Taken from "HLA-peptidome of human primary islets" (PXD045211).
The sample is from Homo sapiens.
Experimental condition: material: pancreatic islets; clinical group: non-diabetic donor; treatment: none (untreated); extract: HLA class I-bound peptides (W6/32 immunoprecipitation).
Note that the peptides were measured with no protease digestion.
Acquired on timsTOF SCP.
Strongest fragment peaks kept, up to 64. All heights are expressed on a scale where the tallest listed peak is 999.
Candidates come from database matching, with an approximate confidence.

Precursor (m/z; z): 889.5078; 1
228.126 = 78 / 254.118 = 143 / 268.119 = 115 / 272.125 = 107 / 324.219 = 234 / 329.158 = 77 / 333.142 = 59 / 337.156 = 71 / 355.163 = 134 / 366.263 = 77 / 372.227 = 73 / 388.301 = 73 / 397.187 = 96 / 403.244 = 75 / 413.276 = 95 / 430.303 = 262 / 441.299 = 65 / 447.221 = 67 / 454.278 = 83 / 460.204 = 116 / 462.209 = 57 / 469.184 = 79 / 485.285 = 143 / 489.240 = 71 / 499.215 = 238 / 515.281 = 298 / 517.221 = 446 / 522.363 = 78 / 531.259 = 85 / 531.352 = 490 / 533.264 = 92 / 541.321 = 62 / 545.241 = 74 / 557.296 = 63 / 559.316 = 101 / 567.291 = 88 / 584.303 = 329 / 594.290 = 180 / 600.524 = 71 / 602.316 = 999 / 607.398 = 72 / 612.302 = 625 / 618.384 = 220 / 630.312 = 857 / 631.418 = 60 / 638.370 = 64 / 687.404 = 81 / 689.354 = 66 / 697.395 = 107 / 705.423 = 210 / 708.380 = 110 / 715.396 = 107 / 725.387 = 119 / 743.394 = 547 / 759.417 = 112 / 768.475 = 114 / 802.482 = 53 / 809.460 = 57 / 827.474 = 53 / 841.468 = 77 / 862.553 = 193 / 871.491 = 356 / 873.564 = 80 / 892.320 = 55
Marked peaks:
m/z 430.30: y4
m/z 531.35: y5
m/z 618.38: y6
m/z 705.42: y7
m/z 272.13: b3
m/z 460.20: b5
m/z 517.22: b6
m/z 630.31: b7
m/z 743.39: b8
m/z 413.28: y4-NH3
m/z 687.40: y7-H2O
m/z 499.22: b6-H2O
m/z 612.30: b7-H2O
m/z 725.39: b8-H2O
m/z 602.32: a7
m/z 715.40: a8
m/z 871.49: precursor-H2O
m/z 333.14: internal SSTG
Plausible peptides:
1. SPSSTGLLK (99%)
Mass error: +10.0 ppm
Backbone bonds with an ion: 7 of 8
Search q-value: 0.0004
Organism: Homo sapiens
Measured neutral mass: 888.501 Da
Order not fixed by the main ion series: S1-P2